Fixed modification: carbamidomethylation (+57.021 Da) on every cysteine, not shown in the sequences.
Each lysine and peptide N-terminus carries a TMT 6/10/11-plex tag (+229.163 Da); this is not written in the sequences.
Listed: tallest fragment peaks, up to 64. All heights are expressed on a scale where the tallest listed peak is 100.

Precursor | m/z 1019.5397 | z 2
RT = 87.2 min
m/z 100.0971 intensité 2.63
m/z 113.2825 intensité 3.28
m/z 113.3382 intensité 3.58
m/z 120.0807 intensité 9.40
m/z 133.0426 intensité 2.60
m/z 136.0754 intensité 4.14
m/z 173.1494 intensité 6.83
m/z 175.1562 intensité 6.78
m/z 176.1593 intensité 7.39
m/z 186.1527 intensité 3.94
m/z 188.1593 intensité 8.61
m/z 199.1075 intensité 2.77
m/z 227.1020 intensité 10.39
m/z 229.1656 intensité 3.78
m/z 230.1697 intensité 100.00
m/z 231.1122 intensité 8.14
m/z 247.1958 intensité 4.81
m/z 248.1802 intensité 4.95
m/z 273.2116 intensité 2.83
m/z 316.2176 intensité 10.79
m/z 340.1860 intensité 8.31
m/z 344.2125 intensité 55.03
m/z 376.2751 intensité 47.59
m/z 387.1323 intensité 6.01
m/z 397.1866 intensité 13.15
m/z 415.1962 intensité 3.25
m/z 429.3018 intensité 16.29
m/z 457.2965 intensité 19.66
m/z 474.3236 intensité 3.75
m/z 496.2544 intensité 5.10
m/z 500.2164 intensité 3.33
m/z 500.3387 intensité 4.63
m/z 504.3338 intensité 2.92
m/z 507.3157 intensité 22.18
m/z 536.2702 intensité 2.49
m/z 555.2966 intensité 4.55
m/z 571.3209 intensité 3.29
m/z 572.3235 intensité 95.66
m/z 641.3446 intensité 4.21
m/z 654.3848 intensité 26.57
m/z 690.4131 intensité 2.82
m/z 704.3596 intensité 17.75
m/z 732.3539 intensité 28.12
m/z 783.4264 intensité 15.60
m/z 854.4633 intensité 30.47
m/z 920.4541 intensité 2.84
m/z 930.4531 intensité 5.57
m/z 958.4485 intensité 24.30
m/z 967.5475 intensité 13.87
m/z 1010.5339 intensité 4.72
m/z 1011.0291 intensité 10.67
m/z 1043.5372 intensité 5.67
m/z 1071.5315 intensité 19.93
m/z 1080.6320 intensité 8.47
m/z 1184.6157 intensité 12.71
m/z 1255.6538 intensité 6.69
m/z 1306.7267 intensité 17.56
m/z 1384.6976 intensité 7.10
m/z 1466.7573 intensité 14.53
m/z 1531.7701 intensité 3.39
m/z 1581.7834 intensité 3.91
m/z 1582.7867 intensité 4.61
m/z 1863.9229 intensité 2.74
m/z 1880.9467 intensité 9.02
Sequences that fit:
1) NLDCPELIAEFMK 99%
Modifications: only the fixed ones
Molecular formula: C85[13C]8H150N18[15N]2O26S2
Monoisotopic mass: 2037.0681 Da
Precursor error: -1.6 ppm
From protein: Chromobox homolog 5 (HP1 alpha homolog, Drosophila) (CBX5, I3K2S6)
Taxon: Oreochromis niloticus
Precursor neutral mass: 2037.065 Da
Assigned peaks: 376.2751: y1+; 507.3157: y2+; 654.3848: y3+; 783.4264: y4+; 854.4633: y5+; 967.5475: y6+; 1080.6320: y7+; 1306.7267: y9+; 1466.7573: y10+; 1581.7834: y11+; 344.2125: b1+; 457.2965: b2+; 572.3235: b3+; 732.3539: b4+; 958.4485: b6+; 1071.5315: b7+; 1184.6157: b8+; 1255.6538: b9+; 1384.6976: b10+; 1531.7701: b11+; 555.2966: b3-NH3+; 316.2176: a1+; 429.3018: a2+; 704.3596: a4+; 930.4531: a6+; 1043.5372: a7+; 1010.5339: prec-H2O++; 1011.0291: prec-NH3++; 199.1075: PE-CO internal; 227.1020: PE internal; 340.1860: PEL internal; 387.1323: CPE internal; 500.2164: CPEL internal; 120.0807: imm F; 133.0426: imm C(cam); 230.1697: tag ion; 1582.7867: y11+ M+1

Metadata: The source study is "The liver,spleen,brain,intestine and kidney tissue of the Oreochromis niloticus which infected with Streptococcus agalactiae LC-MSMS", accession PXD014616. Sampled organism(s): Oreochromis niloticus niloticus. The sample: fraction: 10. The protease here was trypsin. Spectra from Q Exactive, fragmentation method HCD.